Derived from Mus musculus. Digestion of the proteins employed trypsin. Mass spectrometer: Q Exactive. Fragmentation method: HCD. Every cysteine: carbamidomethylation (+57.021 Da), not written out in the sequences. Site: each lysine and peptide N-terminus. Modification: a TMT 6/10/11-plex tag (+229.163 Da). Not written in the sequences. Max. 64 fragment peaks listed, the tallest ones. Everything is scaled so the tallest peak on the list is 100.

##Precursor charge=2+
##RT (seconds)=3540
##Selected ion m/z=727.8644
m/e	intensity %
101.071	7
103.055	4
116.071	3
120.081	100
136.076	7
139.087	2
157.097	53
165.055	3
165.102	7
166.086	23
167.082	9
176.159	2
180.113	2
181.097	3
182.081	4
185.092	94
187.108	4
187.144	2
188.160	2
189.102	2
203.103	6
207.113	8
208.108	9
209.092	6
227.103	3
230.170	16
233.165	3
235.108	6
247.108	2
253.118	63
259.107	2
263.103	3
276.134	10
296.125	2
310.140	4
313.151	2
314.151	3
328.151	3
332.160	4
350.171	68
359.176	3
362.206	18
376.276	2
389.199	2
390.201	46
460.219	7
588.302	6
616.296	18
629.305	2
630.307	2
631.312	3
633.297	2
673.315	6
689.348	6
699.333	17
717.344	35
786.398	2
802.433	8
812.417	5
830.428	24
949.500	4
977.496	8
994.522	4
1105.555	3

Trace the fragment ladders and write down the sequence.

A precursor at m/z 727.8644 with charge 2+ means a neutral mass of 1453.714 Da.

y fragments, read from the C-terminus, starting with one water and one proton (19.018):
y1 166.086: +147.068 = F
y2 253.118: +87.032 = S
y3 350.171: +97.053 = P
MH+ minus the last y ion: 1104.55 = a gap, not read here

b series (read from the N-terminus; start 1.007, a proton):
b1 390.201: +389.194 = C(+57.02) with the terminal +229.16
b3 616.296: +226.095 = possibly E + P (order not shown)
b4 717.344: +101.048 = T
b5 830.428: +113.084 = L/I
b6 977.496: +147.068 = F
b7 1105.555: +128.059 = Q
(MH+ - H2O) less the final b ion: 331.16 = a gap, not read here

So far the sequence reads C[226.095]TLFQPSF, with masses in place of the unread parts. Read L as L or I.

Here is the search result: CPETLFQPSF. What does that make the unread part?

- PE: calculated 226.095, observed 226.095
Peptide mass: 1453.711 Da (calculated).

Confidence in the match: 99%
Peak assignments: immonium Q 101.071, immonium F 120.081, PS-CO internal 157.097, y1 166.086, PS-H2O internal 167.082, PS internal 185.092, PE-H2O internal 209.092, PE internal 227.103, cleaved tag 230.170, y2-H2O 235.108, y2 253.118, FQ internal 276.134, PET-H2O internal 310.140, QPS internal 313.151, PET internal 328.151, y3-H2O 332.160, y3 350.171, a1 362.206, b1 390.201, y4-H2O 460.219, a3 588.302, b3 616.296, a4 689.348, b4-H2O 699.333, b4 717.344, a5 802.433, b5-H2O 812.417, b5 830.428, a6 949.500, b6 977.496, b7 1105.555